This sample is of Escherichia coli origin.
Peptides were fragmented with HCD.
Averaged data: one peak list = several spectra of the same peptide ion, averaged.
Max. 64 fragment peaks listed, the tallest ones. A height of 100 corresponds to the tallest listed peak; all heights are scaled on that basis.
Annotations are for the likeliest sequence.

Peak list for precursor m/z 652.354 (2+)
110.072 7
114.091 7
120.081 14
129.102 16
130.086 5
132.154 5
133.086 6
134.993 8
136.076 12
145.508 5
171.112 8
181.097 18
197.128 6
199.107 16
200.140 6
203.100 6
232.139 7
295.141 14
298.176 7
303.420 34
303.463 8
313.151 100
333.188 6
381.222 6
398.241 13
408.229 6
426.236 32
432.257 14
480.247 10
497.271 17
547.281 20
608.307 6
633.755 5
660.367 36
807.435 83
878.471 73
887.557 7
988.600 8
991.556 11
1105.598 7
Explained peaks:
  232.14 y2+ +GR
  333.19 y3+ +T
  432.26 y4+ +V
  547.28 y5+ +D
  660.37 y6+ +L
  807.44 y7+ +F
  878.47 y8+ +A
  991.56 y9+ +L
  1105.60 y10+ +N
  199.11 b2+ +(ac)-VG
  313.15 b3+ +N
  426.24 b4+ +L
  497.27 b5+ +A
  181.10 b2-H2O+
  295.14 b3-H2O+
  480.25 b5-NH3+
  114.09 a1+
  171.11 a2+
  398.24 a4+
  120.08 imm. F
Best hit: (ac)-VGNLAFLDVTGR (99%)
Chemical formula: C58H94N16O18 | Matched intensity: 75% | Bond coverage: 9 of 11 | Protein's organism: Escherichia coli | Order taken from the database: V1-G2, G11-R12